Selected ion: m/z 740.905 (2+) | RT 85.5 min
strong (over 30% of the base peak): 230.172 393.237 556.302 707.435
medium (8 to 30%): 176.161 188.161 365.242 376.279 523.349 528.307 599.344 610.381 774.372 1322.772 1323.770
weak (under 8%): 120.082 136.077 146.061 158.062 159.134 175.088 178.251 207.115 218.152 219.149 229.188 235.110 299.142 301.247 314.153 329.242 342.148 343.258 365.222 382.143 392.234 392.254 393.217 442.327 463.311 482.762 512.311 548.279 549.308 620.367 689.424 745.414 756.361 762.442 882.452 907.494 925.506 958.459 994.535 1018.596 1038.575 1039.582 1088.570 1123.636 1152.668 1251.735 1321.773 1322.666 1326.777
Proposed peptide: [+229.1629]-YYW[+31.9898]PSFK[+229.1629] [high]
Calculated mass: 1479.7804 Da
Cleavages seen: 6 of 6
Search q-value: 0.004
Protein match: Uroporphyrinogen decarboxylase (URO-D) domain-containing protein (Dhaf_0721, B8FVZ9)
Protein's organism: Desulfitobacterium hafniense
Marked peaks: 120.082 [imm F] | 136.077 [imm Y] | 207.115 [internal SF-CO] | 230.172 [intact tag] | 235.110 [internal SF] | 365.242 [a1] | 376.279 [y1] | 382.143 [internal YW[+31.9898]] | 393.237 [b1] | 523.349 [y2] | 528.307 [a2] | 556.302 [b2] | 610.381 [y3] | 689.424 [y4-H2O] | 707.435 [y4] | 756.361 [b3-H2O] | 774.372 [b3] | 907.494 [y5-H2O] | 925.506 [y5] | 958.459 [b5] | 1088.570 [y6]

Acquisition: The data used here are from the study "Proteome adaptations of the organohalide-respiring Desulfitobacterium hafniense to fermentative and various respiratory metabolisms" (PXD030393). Derived from Desulfitobacterium hafniense DCB-2. Cell pellets sonicated, SDS-solubilised, FASP digestion with Lys-C/trypsin, TMT10plex labelling, pooled, OFF-Gel fractionation into 12 fractions; nano RP C18 LC on Orbitrap Fusion Lumos, top-speed DDA with HCD. Recorded for this sample: strain: DCB-2; material: cells; extract: OFF-Gel peptide fraction; fraction: 12. The proteins had been digested by trypsin. Setup: Orbitrap Fusion Lumos, HCD.